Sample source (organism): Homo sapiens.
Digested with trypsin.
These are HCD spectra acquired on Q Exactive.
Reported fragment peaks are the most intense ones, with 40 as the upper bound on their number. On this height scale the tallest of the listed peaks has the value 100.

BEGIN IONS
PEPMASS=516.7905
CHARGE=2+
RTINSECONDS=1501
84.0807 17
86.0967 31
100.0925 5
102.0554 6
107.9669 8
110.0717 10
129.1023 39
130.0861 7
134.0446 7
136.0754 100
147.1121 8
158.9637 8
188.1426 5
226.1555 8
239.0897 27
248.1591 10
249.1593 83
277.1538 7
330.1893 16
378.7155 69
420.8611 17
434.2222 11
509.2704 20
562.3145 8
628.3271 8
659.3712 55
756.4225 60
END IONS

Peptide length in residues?
Peptide length = 9 residues.

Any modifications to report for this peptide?
Modifications to report: none.

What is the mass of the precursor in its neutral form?
1031.566 Da, which is the difference m/z − 1.00728 multiplied by 2.

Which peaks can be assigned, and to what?
y(1) 147.1121
y(2) 248.1591
y(4) 434.2222
y(5) 562.3145
y(6) 659.3712
y(6) 2+ 330.1893
y(7) 756.4225
y(7) 2+ 378.7155
b(2) 277.1538
y(1)-H2O 129.1023
y(1)-NH3 130.0861
a(2) 249.1593
internal PK 226.1555
internal PPKGE 509.2704
imm K-NH3 84.0807
imm L/I 86.0967
imm E 102.0554
imm Y 136.0754

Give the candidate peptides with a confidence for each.
  YIPPKGETK: high

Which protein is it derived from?
High mobility group protein B1 (HMGB1, P09429), residues 78 to 86; number of other genes with the same peptide: 1.